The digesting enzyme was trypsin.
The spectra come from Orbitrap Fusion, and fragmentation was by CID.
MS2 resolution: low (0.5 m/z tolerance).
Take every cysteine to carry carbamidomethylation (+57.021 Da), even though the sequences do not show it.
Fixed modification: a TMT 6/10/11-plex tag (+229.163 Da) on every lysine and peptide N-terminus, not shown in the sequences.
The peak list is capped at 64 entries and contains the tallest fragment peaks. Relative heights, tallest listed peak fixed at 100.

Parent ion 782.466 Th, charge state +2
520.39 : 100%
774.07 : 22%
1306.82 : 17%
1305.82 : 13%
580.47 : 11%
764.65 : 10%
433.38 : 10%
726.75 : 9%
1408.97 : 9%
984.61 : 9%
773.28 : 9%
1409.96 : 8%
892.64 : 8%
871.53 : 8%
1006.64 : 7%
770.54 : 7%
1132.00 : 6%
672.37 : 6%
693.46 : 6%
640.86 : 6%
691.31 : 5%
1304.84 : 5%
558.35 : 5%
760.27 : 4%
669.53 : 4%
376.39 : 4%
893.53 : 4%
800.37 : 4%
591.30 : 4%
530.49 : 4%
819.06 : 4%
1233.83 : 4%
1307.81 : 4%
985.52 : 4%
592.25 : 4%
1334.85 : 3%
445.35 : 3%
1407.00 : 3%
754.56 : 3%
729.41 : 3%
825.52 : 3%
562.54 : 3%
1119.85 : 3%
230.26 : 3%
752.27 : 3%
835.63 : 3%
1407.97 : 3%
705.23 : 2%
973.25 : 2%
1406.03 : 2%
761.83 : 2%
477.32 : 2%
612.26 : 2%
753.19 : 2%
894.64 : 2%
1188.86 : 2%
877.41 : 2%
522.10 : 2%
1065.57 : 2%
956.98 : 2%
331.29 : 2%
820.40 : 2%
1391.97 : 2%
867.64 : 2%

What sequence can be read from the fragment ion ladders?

Precursor m/z 782.466, charge 2+, neutral mass 1562.917 Da.

y fragments, read from the C-terminus, starting with one water and one proton (19.018):
y1 376.39: +357.37 = K(+229.16)
y2 433.38: +56.99 = G
y3 580.47: +147.09 = F
y4 693.46: +112.99 = L/I
y5 764.65: +71.19 = A
y6 835.63: +70.98 = A
y7 892.64: +57.01 = G
y8 1006.64: +114.00 = N
y9 1119.85: +113.21 = L/I
y10 1233.83: +113.98 = N
Remainder from the last y ion to MH+: 330.09 = T with the terminal +229.16

The b-ion series, read from the N-terminus, with a start of 1.007 (one proton):
b1 331.29: +330.28 = T with the terminal +229.16
b2 445.35: +114.06 = N
b3 558.35: +113.00 = L/I
b4 672.37: +114.02 = N
b5 729.41: +57.04 = G
b6 800.37: +70.96 = A
b7 871.53: +71.16 = A
b8 984.61: +113.08 = L/I
From the final b ion to the whole peptide (MH+ minus water): 561.30 = a gap that this step does not resolve

TNLNGAALFGK matches; calculated mass 1562.919 Da. The ladders do not distinguish L from I.

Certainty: high
Ion assignments: 580.47 -> y3, 764.65 -> y5, 433.38 -> y2, 984.61 -> b8, 773.28 -> prec-H2O++, 892.64 -> y7, 871.53 -> b7, 1006.64 -> y8, 672.37 -> b4, 693.46 -> y4, 558.35 -> b3, 376.39 -> y1, 893.53 -> y7 isotope, 800.37 -> b6, 530.49 -> a3, 1233.83 -> y10, 985.52 -> b8 isotope, 445.35 -> b2, 729.41 -> b5, 1119.85 -> y9, 835.63 -> y6, 331.29 -> b1